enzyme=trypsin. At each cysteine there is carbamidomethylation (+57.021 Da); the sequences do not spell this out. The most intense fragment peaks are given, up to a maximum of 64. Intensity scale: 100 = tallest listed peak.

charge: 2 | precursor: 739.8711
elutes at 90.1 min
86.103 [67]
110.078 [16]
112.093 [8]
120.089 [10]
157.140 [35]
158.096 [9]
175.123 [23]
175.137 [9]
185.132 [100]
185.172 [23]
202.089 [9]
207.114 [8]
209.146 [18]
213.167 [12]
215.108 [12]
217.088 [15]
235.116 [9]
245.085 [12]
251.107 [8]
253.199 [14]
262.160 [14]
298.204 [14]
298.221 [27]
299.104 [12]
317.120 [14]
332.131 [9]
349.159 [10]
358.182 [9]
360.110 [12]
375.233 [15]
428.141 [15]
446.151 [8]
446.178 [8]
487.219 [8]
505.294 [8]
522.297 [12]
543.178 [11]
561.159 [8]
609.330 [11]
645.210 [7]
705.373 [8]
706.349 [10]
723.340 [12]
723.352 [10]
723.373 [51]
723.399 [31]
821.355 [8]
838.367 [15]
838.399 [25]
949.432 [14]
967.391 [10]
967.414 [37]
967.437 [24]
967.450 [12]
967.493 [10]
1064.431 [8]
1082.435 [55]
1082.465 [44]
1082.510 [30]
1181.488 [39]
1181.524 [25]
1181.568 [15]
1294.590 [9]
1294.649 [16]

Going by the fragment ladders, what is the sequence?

Precursor at m/z 739.8711 and 2+, hence neutral mass 1477.728 Da.

Take water plus a proton (19.018) as the start and read the y series from the C-terminus:
y1 175.123: +156.105 = R
y2 262.160: +87.037 = S
y3 375.233: +113.073 = L/I
y4 522.297: +147.064 = F
y5 609.330: +87.033 = S
y6 723.373: +114.043 = N
y7 838.399: +115.026 = D
y8 967.450: +129.051 = E
y9 1082.465: +115.015 = D
y10 1181.524: +99.059 = V
MH+ - last y ion: 297.21 = a gap of unknown composition

The b ions, taken from the N-terminus, build up from a proton (1.007):
b2 185.132: +184.125 = possibly A + L/I
b3 298.204: +113.072 = L/I

Putting the steps together: {184.125}LVDEDNSFLSR. This is not a full sequence. Read L as L or I.

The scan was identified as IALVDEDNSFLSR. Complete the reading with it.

- IA: calculated 184.121, observed 184.125
The peptide's calculated mass is 1477.741 Da.

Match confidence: very high
Peaks accounted for:
m/z 158.096: y1-NH3
m/z 175.123: y1
m/z 185.132: b2
m/z 262.160: y2
m/z 298.204: b3
m/z 375.233: y3
m/z 446.151: int(EDNS)
m/z 505.294: y4-NH3
m/z 522.297: y4
m/z 609.330: y5
m/z 705.373: y6-H2O
m/z 706.349: y6-NH3
m/z 723.373: y6
m/z 821.355: y7-NH3
m/z 838.399: y7
m/z 949.432: y8-H2O
m/z 967.450: y8
m/z 1064.431: y9-H2O
m/z 1082.465: y9
m/z 1181.524: y10
m/z 1294.649: y11